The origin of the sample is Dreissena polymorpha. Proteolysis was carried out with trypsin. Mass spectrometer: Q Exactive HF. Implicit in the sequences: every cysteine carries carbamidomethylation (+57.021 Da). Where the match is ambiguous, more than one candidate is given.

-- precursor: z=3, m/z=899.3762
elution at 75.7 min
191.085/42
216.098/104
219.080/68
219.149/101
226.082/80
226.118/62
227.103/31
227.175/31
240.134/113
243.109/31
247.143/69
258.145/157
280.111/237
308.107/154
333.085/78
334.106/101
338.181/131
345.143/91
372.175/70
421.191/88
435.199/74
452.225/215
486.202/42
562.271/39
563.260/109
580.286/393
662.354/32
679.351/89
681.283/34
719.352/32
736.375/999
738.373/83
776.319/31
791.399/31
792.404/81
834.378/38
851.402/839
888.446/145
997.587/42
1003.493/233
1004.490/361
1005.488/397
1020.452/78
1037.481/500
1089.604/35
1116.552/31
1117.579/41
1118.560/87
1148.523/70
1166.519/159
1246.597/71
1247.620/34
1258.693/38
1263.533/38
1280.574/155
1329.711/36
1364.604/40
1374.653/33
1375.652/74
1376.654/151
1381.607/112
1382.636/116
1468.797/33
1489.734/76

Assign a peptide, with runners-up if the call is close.
1. GISMDGCYSTGWTNEWDGVQNYR (99%)

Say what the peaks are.
338.181 -> y2 | 452.225 -> y3 | 580.286 -> y4 | 679.351 -> y5 | 736.375 -> y6 | 851.402 -> y7 | 1037.481 -> y8 | 1166.519 -> y9 | 1280.574 -> y10 | 1381.607 -> y11 | 258.145 -> b3 | 435.199 -> y3-NH3 | 562.271 -> y4-H2O | 563.260 -> y4-NH3 | 719.352 -> y6-NH3 | 834.378 -> y7-NH3 | 1020.452 -> y8-NH3 | 1148.523 -> y9-H2O | 1364.604 -> y11-NH3 | 240.134 -> b3-H2O | 486.202 -> b5-H2O | 191.085 -> SM-CO internal | 216.098 -> TN internal | 219.080 -> SM internal | 243.109 -> QN internal | 333.085 -> DGC internal | 334.106 -> SMD internal | 345.143 -> TNE internal

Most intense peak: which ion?
The ion observed at m/z 736.375 is y6. It represents the last 6 residues (GVQNYR), charge 1+.